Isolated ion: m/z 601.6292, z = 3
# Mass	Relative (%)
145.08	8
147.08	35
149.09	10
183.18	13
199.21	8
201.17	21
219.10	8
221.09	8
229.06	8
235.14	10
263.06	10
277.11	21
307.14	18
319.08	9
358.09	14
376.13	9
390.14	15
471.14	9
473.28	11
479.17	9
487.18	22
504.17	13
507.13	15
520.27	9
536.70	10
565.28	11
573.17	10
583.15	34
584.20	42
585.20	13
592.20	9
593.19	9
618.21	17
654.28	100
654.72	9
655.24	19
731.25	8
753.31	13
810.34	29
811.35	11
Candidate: EVFELLDM[Oxidation]GVFSLC[Carbamidomethyl]K
Confidence: 0.99
Runners-up: none
Mods: oxidation on M8 and carbamidomethylation on C14; Monoisotopic mass: 1801.8630 Da; Error: +1.5 ppm; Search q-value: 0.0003; Organism: Mus musculus
Fragment ions:
145.08	y2-H2O²⁺
147.08	y1
229.06	b2
307.14	y2
358.09	b3-H2O
376.13	b3
479.17	y8²⁺
487.18	b4-H2O
507.13	y4
536.70	y9²⁺
584.20	y10-H2O²⁺
618.21	b5
654.28	y5
731.25	b6
753.31	y6
810.34	y7
811.35	y7 13C

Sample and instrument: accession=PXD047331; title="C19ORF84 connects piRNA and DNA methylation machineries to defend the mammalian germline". Origin (species): Mus musculus. Protease used: trypsin. Fragmentation was carried out by HCD, with Orbitrap Fusion Lumos as the instrument. The fragment scans are low resolution (about ±0.5 m/z).